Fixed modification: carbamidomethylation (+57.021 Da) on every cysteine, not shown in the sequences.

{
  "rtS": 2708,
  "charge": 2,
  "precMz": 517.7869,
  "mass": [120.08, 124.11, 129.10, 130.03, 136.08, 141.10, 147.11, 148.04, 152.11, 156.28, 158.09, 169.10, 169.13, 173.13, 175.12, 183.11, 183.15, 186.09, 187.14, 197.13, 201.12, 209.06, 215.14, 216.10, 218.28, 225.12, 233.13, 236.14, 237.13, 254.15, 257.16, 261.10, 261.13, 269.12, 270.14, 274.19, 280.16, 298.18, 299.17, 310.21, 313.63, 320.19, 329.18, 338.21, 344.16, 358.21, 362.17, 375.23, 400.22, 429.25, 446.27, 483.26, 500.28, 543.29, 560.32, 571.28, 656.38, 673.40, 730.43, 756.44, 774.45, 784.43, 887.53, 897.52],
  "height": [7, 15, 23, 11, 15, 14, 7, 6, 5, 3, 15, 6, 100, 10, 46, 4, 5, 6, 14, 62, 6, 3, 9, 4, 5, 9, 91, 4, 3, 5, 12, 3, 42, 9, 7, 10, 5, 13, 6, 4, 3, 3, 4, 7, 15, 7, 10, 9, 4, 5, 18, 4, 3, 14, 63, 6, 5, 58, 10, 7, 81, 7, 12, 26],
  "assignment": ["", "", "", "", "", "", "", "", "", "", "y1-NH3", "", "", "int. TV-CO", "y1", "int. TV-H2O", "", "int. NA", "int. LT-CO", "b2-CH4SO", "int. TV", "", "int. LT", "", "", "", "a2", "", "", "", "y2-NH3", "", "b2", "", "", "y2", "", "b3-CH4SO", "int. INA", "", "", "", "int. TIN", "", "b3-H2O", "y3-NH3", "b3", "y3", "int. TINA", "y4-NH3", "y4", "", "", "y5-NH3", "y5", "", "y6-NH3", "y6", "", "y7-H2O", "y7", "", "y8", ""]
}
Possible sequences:
1. M[Oxidation]LTINATVR, probability 0.99
PTMs: oxidation on M1
Theoretical neutral mass: 1033.5590 Da
Precursor error: +0.2 ppm
Matched intensity: 65%
Cleavages seen: 8 of 8
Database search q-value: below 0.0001
Measured neutral mass: 1033.559 Da
Residues the ladder does not order: none

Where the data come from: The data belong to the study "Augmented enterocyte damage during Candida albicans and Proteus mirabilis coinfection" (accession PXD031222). The study covers Candida albicans and Proteus mirabilis HI4320. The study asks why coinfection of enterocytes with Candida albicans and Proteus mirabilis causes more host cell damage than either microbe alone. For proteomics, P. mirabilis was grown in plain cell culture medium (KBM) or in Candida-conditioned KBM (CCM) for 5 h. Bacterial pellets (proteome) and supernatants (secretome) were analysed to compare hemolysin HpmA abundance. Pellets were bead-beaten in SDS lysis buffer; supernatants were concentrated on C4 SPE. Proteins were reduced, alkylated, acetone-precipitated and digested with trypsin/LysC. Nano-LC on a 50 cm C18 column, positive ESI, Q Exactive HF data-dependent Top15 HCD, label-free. Sample details: strain: HI4320; medium: KBM cell culture medium; treatment: none (unconditioned medium); time: 5 h. Proteins were cut into peptides with trypsin. MS used: Q Exactive HF.